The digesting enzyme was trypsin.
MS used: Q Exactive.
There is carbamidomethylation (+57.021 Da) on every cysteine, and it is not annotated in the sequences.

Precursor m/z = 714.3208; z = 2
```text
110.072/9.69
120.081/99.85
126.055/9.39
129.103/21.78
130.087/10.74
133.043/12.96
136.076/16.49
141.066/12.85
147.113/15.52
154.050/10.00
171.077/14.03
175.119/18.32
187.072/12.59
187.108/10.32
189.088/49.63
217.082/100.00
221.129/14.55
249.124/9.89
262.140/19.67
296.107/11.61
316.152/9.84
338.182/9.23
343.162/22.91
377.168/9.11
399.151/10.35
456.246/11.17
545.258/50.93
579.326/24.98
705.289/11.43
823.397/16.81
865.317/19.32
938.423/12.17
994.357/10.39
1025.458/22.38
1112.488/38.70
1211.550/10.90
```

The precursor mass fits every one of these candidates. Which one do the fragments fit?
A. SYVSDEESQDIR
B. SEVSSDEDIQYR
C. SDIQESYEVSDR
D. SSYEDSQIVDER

(B)
b and y ions matched to peaks: 1 for A, 10 for B, 3 for C and 1 for D.

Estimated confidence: 99%
Ions assigned:
- y1, 175.119
- y2, 338.182
- y4, 579.326
- y6, 823.397
- y7, 938.423
- y8, 1025.458
- y9, 1112.488
- y10, 1211.550
- b2, 217.082
- b3, 316.152
- a2, 189.088
- internal-VS, 187.108
- Imm-Y, 136.076
Another precursor seems to contribute: ADFTECCPADDK/2 at m/z 714.78, with y1 147.113, b2 187.072, y2 262.140, y3 377.168, y5 545.258, y6 705.289, y7 865.317, y8 994.357